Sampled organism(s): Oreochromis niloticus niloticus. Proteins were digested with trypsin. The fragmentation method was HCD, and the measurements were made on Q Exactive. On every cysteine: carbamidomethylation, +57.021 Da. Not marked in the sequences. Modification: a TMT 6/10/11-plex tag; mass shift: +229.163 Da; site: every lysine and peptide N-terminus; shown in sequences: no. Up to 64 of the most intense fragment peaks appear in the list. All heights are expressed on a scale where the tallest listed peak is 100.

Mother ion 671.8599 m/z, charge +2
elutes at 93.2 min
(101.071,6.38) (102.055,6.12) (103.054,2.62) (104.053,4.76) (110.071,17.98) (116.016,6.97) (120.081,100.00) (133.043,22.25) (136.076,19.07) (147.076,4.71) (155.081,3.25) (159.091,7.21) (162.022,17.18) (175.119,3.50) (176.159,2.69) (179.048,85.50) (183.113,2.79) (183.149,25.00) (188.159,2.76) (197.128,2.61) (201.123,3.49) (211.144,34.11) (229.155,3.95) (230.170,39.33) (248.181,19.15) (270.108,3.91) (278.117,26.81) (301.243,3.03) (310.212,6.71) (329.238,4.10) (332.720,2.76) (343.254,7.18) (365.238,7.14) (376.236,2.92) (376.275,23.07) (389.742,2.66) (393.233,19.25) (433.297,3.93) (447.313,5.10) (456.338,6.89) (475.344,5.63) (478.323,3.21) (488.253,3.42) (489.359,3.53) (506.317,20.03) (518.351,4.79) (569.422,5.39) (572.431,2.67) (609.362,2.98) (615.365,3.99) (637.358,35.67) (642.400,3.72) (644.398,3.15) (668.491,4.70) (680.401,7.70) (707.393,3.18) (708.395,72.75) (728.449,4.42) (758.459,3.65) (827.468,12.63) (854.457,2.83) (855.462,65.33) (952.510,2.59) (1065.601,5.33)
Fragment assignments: y1 at 179.048 | y2 at 278.117 | y4 at 488.253 | b1 at 393.233 | b2 at 506.317 | b3 at 637.358 | b4 at 708.395 | b5 at 855.462 | b6 at 952.510 | b7 at 1065.601 | a1 at 365.238 | a2 at 478.323 | a3 at 609.362 | a4 at 680.401 | a5 at 827.468 | internal-PL-CO at 183.149 | internal-PL at 211.144 | internal-PLV at 310.212 | imm(M) at 104.053 | imm(F) at 120.081 | imm(C(cam)) at 133.043 | imm(Y) at 136.076 | whole tag at 230.170
Leading candidate: YLMAFPLVC
Confidence in the match: very strong
Backbone bonds with an ion: 8 of 8
From protein: NCK associated protein 1 like (NCKAP1L, A0A669EQ98)
Location: 560-568
Precursor neutral mass: 1341.705 Da